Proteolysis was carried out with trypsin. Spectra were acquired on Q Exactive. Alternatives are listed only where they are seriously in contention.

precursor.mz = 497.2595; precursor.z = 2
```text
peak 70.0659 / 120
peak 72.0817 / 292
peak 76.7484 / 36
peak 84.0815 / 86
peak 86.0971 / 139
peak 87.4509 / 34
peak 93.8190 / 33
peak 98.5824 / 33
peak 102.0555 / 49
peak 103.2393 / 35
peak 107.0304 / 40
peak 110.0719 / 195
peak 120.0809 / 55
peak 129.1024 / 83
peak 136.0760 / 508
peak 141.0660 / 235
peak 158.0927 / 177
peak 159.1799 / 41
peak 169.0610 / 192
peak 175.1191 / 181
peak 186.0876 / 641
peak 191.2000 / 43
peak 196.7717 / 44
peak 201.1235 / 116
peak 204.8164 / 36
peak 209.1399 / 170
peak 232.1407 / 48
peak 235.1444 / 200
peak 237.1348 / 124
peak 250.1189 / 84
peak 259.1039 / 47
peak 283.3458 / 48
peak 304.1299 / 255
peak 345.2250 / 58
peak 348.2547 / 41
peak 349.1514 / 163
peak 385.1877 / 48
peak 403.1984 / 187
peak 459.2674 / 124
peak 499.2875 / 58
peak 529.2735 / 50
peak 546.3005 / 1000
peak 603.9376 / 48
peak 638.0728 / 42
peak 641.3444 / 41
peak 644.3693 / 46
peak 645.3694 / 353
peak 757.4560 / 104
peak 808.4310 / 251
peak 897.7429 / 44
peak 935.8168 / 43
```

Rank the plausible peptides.
1. ANYVSNGLR (0.99)

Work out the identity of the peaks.
ion	m/z
y1+	175.1191
y3+	345.2250
y4+	459.2674
y5+	546.3005
y6+	645.3694
y7+	808.4310
b2+	186.0876
b3+	349.1514
y5-NH3+	529.2735
b2-NH3+	169.0610
a2+	158.0927
internal-SNG	259.1039
immonium V	72.0817
immonium L/I	86.0971
immonium Y	136.0760